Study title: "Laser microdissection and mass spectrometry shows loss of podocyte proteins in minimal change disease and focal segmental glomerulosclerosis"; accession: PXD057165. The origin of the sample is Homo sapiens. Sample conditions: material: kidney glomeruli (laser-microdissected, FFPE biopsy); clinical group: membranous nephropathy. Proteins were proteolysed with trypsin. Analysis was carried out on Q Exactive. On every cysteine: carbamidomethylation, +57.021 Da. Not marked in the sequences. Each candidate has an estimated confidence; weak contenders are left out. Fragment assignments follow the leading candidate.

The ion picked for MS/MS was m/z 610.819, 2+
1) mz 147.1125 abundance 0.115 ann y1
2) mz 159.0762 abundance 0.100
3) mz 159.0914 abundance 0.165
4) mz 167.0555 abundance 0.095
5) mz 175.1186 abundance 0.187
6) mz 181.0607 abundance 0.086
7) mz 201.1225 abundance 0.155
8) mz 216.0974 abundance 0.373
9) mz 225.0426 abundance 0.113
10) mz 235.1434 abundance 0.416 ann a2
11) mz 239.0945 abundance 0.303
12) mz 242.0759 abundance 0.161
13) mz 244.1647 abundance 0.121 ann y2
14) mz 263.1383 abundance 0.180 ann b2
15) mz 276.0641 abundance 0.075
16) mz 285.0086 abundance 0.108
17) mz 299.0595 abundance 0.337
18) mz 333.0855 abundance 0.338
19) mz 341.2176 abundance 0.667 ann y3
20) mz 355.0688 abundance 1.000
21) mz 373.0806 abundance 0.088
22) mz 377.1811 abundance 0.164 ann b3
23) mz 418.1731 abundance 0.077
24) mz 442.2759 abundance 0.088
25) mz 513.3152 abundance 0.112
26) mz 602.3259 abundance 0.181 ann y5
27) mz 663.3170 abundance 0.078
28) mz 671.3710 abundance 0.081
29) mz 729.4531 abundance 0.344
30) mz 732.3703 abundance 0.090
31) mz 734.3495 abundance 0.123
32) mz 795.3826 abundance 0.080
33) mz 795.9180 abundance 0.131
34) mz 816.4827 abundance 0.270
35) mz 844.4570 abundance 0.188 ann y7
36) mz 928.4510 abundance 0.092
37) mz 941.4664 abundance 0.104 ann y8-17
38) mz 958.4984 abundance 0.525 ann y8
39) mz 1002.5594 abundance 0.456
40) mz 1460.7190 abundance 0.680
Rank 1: VYNIEFNPPK (prob. 0.99)
Modifications: none | Molecular formula: C58H85N13O16 | Intensity explained: 29% | Bond coverage: 6 of 9 | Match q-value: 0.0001 | From protein: GTP:AMP phosphotransferase AK3, mitochondrial (AK3, Q9UIJ7) | Position in protein: 137-146 | Taxon: Homo sapiens | Observed mass: 1219.623 Da